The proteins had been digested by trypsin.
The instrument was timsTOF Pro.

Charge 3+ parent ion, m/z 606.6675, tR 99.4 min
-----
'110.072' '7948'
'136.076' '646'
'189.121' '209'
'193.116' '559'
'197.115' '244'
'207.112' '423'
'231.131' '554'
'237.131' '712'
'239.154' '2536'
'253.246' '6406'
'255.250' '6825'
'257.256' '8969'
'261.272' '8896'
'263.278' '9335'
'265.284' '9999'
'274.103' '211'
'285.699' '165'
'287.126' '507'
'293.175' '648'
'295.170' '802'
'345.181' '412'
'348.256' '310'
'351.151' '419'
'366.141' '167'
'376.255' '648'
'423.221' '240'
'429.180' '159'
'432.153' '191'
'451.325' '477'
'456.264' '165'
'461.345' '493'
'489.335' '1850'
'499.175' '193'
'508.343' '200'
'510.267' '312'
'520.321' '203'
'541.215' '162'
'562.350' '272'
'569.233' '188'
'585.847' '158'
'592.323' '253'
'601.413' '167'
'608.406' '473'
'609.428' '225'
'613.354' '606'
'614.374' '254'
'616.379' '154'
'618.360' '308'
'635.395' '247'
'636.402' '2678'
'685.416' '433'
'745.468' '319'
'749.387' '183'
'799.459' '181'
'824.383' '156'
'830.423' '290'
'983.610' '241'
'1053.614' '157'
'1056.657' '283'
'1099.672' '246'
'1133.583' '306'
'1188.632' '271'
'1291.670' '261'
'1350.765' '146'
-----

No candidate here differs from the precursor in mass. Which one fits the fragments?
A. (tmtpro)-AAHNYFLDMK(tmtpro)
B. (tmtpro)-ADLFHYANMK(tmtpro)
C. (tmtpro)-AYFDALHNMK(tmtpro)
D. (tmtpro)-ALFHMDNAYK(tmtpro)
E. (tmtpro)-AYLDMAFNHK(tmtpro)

Best fit: D
Matched b and y ion counts: 2 for A, 2 for B, 2 for C, 9 for D and 2 for E.

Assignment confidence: firm
Fragment ions: {"y1": 451.325, "y2": 614.374, "y3": 685.416, "y4": 799.459, "b1": 376.255, "b2": 489.335, "b3": 636.402, "b6(2+)": 510.267, "b7": 1133.583, "a1": 348.256, "a2": 461.345, "a3": 608.406, "MDNA internal": 432.153, "H immonium": 110.072, "Y immonium": 136.076}